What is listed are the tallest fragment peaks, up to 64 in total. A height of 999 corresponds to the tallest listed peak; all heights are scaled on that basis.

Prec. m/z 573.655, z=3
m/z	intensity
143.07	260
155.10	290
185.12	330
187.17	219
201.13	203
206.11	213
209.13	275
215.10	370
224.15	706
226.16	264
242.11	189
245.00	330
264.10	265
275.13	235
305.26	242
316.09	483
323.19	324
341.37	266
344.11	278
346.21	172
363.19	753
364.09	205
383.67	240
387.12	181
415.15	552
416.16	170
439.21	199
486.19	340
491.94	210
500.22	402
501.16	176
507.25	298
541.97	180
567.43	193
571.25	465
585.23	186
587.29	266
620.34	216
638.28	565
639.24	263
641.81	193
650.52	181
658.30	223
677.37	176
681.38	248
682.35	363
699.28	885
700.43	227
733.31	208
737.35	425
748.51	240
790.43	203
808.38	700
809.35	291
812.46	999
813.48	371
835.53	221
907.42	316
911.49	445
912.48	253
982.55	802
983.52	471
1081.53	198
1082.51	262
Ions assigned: 812.46: y7 | 699.28: y6 | 982.55: y9 | 363.19: y3 | 224.15: b2 | 808.38: b8 | 638.28: b6 | 983.52: y9 13C | 571.25: y5 | 911.49: y8 | 737.35: b7 | 500.22: y4 | 813.48: y7 13C | 682.35: y6-NH3 | 323.19: b3 | 907.42: b9 | 809.35: b8 13C | 155.10: y1 | 209.13: y2-NH3 | 226.16: y2 | 639.24: b6 13C | 912.48: y8 13C | 681.38: y6-H2O | 748.51: y14²⁺ | 700.43: y6 13C | 620.34: b6-H2O | 206.11: b2-H2O | 491.94: y9²⁺ | 364.09: y3 13C | 790.43: b8-H2O | 1081.53: y10 | 641.81: y12²⁺ | 501.16: y4 13C | 346.21: y3-NH3
Match: SK(+8.01)VDEAVAVLQAHHAK(+8.01)
Certainty: 0.99
Calculated monoisotopic mass: 1717.9446 Da | Matched intensity: 63% | Protein: Polyadenylate-binding protein 4 (PABPC4, Q13310) | Location: 614-629 | Protein's organism: Homo sapiens | Precursor neutral mass: 1717.943 Da

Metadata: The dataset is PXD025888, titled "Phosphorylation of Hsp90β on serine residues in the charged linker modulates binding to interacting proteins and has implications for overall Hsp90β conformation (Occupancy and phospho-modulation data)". Sample source (organism): Homo sapiens. The instrument in this experiment was Orbitrap Fusion. Fragment tolerance: 0.5 m/z.